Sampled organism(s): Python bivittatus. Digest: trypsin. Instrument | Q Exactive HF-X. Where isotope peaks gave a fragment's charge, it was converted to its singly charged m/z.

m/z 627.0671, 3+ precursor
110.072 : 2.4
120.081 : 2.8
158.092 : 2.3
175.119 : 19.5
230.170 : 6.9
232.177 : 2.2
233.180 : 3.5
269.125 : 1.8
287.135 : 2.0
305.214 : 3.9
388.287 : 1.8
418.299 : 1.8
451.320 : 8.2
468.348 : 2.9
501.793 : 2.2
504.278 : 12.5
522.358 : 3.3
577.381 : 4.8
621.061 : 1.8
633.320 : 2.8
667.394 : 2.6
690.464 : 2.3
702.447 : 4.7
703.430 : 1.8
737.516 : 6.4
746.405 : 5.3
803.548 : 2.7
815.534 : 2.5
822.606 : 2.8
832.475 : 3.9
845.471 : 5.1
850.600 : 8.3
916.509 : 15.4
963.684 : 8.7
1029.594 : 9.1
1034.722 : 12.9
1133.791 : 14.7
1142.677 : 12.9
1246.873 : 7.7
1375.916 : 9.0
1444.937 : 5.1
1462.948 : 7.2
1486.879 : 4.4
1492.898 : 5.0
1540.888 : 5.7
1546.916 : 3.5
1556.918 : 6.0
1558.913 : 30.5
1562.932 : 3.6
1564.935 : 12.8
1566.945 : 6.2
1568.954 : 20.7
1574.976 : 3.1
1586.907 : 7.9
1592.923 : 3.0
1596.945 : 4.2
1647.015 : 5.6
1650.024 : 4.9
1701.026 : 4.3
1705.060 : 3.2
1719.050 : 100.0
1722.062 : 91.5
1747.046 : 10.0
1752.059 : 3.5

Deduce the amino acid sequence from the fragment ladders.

A precursor at m/z 627.0671 with charge 3+ means a neutral mass of 1878.179 Da.

The y ions, taken from the C-terminus, build up from water plus a proton (19.018):
y1 175.119: +156.101 = R
y 504.278: +329.159 = a stretch of undetermined residues
y 633.320: +129.042 = E
y 746.405: +113.085 = L/I
y 845.471: +99.066 = V
y 916.509: +71.038 = A
y 1029.594: +113.085 = L/I
y 1142.677: +113.083 = L/I
The last y ion falls 736.51 short of MH+, which corresponds to K(+304.21) with the terminal +304.21

Take a proton (1.007) as the start and read the b series from the N-terminus:
b1 737.516: +736.509 = K(+304.21) with the terminal +304.21
b2 850.600: +113.084 = L/I
b3 963.684: +113.084 = L/I
b4 1034.722: +71.038 = A
b5 1133.791: +99.069 = V
b6 1246.873: +113.082 = L/I
b7 1375.916: +129.043 = E
b8 1462.948: +87.032 = S
b10 1705.060: +242.112 = a mass that would fit E + L/I, or N + Q
From: last b ion; to: whole peptide (MH+ - H2O); difference: 156.12 = R

These steps get as far as [+304.2071]-K[+304.2071]LLAVLES<242.112>R, leaving the gaps open. Leu and Ile weigh the same, so both are written L.

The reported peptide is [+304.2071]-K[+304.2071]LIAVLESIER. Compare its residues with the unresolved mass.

242.112 = IE (calculated 242.127)
Total: 1878.180 Da calculated, 1878.179 Da from the precursor.

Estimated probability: 99%
Peak assignments: y1 at 175.119, y4 at 504.278, y5 at 633.320, y6 at 746.405, y7 at 845.471, y8 at 916.509, y9 at 1029.594, y10 at 1142.677, b1 at 737.516, b2 at 850.600, b3 at 963.684, b4 at 1034.722, b5 at 1133.791, b6 at 1246.873, b7 at 1375.916, b8 at 1462.948, b10 at 1705.060, y1-NH3 at 158.092, y2-NH3 at 287.135, b8-H2O at 1444.937, a2 at 822.606, p-H2O³⁺ at 621.061, tag ion at 305.214